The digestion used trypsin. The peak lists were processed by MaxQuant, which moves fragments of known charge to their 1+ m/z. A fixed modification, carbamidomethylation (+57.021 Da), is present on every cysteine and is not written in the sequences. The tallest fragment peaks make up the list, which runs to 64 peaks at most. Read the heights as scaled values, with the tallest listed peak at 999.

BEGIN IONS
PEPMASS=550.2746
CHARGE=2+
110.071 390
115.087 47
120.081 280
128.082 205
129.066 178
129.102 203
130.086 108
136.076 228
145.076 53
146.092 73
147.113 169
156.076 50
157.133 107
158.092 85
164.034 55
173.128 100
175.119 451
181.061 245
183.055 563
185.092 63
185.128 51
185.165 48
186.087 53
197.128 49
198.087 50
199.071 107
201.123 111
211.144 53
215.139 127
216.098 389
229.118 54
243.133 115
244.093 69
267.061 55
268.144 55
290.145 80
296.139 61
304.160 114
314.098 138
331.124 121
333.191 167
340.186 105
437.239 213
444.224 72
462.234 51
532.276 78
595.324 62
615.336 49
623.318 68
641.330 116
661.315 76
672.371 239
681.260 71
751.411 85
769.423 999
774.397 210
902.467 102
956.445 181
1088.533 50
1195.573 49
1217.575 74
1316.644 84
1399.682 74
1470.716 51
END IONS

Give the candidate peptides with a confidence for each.
* SQDPPLEWK - 99%

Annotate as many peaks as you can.
  769.423 y6
  216.098 b2
  672.371 y5
  437.239 internal PPLE
  129.102 y1-H2O
  147.113 y1
  333.191 y2
  314.098 b3-NH3
  331.124 b3
  130.086 y1-NH3
  199.071 b2-NH3
  340.186 internal PLE
  751.411 y6-H2O
  444.224 y3-H2O
  623.318 internal PPLEW
  462.234 y3
  198.087 b2-H2O